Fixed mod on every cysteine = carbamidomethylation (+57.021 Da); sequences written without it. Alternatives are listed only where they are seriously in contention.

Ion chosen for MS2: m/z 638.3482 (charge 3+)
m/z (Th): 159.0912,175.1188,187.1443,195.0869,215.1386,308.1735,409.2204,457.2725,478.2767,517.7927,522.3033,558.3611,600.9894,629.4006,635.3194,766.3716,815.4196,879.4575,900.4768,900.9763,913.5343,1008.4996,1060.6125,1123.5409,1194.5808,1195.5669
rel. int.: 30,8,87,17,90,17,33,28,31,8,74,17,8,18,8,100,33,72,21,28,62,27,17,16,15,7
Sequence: LGIGHIKWELEDLSFR (confidence 99%)
Modified residues: none | Elemental formula: C89H137N23O24 | Mass error: +1.1 ppm | Intensity explained: 59% | Bonds covered: 10 of 15 | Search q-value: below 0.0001 | Protein's organism: Pseudomonas putida
Labelled peaks:
766.3716 → y6
522.3033 → y4
879.4575 → y7
815.4196 → y13++
409.2204 → y3
478.2767 → b5
159.0912 → imm(W)
900.9763 → y15++ 13C
1008.4996 → y8
900.4768 → y15++
195.0869 → int(GH)
308.1735 → int(IGH)
1194.5808 → y9
175.1188 → y1
517.7927 → b9++

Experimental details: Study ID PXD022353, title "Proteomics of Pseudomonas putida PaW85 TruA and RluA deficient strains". The sample comes from Pseudomonas putida KT2440. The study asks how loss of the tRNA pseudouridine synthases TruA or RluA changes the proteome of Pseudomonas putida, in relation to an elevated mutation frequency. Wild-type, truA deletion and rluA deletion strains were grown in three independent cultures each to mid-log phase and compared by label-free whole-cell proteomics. Sample details: strain: PaW85 (KT2440 isogenic); material: whole cells; genotype: rluA deletion; medium: M9 glucose + casamino acids; time: mid-log phase. enzyme=trypsin. Instrument: LTQ Orbitrap XL.